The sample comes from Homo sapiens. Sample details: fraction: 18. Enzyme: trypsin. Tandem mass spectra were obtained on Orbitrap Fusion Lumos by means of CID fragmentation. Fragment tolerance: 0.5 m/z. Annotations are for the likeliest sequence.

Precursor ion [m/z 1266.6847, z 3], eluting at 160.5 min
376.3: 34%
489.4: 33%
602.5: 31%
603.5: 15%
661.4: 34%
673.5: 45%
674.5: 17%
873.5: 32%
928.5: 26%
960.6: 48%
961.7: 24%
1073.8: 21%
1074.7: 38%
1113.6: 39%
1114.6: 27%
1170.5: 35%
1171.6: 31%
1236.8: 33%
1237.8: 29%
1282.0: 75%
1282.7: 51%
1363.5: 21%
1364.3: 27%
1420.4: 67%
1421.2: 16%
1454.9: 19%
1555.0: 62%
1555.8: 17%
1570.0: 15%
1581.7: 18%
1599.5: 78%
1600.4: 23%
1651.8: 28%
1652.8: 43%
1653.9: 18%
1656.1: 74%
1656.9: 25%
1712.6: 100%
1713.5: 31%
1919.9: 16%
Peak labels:
376.3,y1 +K[TMT6plex]
489.4,y2 +L
602.5,y3 +L
673.5,y4 +A
873.5,y6 +SL
960.6,y7 +S
1073.8,y8 +I
1236.8,y9 +Y
661.4,b5
928.5,b8 +PGL
1113.6,b10 +GQ
1170.5,b11 +G
1651.8,b16
1282.0,b25^2
1363.5,b26^2 +Y
603.5,y3 iso1
674.5,y4 iso1
961.7,y7 iso1
1114.6,b10 iso1
1171.6,b11 iso1
1237.8,y9 iso1
Peptide matches:
- [TMT6plex]-LGGGM[Oxidation]PGLGQGPPTDAPAVDTAEQVYISSLALLK[TMT6plex] (fairly confident, 90%)
Elemental formula: C163[13C]8H279N39[15N]2O53S
Calculated monoisotopic mass: 3797.0327 Da
Precursor error: -0.1 ppm
Taxon: Homo sapiens